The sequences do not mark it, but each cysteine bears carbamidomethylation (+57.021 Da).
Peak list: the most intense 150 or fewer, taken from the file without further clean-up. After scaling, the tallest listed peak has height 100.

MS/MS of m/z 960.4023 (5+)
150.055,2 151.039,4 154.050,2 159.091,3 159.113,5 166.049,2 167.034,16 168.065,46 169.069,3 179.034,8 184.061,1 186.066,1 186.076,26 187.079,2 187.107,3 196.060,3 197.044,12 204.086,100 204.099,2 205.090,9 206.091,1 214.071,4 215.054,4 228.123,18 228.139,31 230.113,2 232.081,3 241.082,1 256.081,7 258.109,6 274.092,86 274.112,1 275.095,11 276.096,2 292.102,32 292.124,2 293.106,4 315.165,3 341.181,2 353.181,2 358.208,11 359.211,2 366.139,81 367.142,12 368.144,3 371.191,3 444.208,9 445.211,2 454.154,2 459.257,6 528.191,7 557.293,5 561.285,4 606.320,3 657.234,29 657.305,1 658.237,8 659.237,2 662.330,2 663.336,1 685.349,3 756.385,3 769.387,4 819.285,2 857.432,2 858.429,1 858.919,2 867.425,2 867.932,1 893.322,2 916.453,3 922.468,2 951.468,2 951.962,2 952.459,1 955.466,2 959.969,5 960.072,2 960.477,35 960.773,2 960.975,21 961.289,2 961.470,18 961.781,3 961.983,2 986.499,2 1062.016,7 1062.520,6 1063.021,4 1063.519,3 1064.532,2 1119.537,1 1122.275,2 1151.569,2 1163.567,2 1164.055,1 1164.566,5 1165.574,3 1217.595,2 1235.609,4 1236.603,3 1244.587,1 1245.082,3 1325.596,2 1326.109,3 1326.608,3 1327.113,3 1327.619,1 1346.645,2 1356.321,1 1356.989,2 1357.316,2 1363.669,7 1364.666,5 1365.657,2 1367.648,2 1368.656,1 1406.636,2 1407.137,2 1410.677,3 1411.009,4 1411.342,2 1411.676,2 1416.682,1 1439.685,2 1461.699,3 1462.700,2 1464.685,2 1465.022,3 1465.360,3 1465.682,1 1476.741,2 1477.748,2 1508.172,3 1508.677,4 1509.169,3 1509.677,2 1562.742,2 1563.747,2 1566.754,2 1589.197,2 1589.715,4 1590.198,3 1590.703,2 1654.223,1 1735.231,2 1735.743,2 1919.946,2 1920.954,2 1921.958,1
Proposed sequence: SVQEIQATFFYFTPNK plus an N-glycan near 2878 Da; its composition is open
Posterior probability: 90%
Precursor neutral mass: 4796.975 Da
Peak labels: 358.208 (y3), 459.257 (y4), 606.320 (y5), 769.387 (y6), 916.453 (y7), 1164.566 (y9), 1235.609 (y10), 1363.669 (y11), 1476.741 (y12), 867.425 (y14^2), 187.107 (b2), 315.165 (b3), 444.208 (b4), 557.293 (b5), 685.349 (b6), 756.385 (b7), 857.432 (b8), 1151.569 (b10), 1461.699 (b12), 1562.742 (b13), 341.181 (y3-17), 1217.595 (y10-18), 1346.645 (y11-17), 858.919 (y14-17^2), 986.499 (b9-18), 159.113 (a2), 168.065 (HexNAc-2H2O oxonium), 186.076 (HexNAc-H2O oxonium), 204.086 (HexNAc oxonium), 274.092 (NeuAc-H2O oxonium), 292.102 (NeuAc oxonium), 366.139 (HexHexNAc oxonium), 528.191 (Hex2HexNAc oxonium), 657.234 (HexHexNAcNeuAc oxonium), 1062.016 (Y1^2), 1163.567 (Y2^2), 1244.587 (Y3^2), 1325.596 (Y4^2), 1406.636 (Y5^2), 1919.946 (Y0), 230.113 (QE-28 internal), 258.109 (QE internal), 353.181 (QEI-18 internal), 371.191 (QEI internal), 169.069 (HexNAc-2H2O oxonium isotope), 187.079 (HexNAc-H2O oxonium isotope), 205.090 (HexNAc oxonium isotope), 206.091 (HexNAc oxonium 2nd isotope), 275.095 (NeuAc-H2O oxonium isotope), 276.096 (NeuAc-H2O oxonium 2nd isotope), 293.106 (NeuAc oxonium isotope), 359.211 (y3 isotope), 367.142 (HexHexNAc oxonium isotope), 368.144 (HexHexNAc oxonium 2nd isotope), 445.211 (b4 isotope), 658.237 (HexHexNAcNeuAc oxonium isotope), 659.237 (HexHexNAcNeuAc oxonium 2nd isotope), 858.429 (b8 isotope), 867.932 (y14^2 isotope), 1062.520 (Y1^2 isotope), 1063.021 (Y1^2 2nd isotope), 1063.519 (Y1^2 3rd isotope), 1165.574 (y9 isotope), 1236.603 (y10 isotope), 1245.082 (Y3^2 isotope), 1364.666 (y11 isotope), 1407.137 (Y5^2 isotope), 1462.700 (b12 isotope), 1477.748 (y12 isotope), 1563.747 (b13 isotope), 1920.954 (Y0 isotope), 1921.958 (Y0 2nd isotope)

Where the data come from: Conditions of this sample: material: serum. Peptides were produced with trypsin as the protease. Fragmentation: HCD.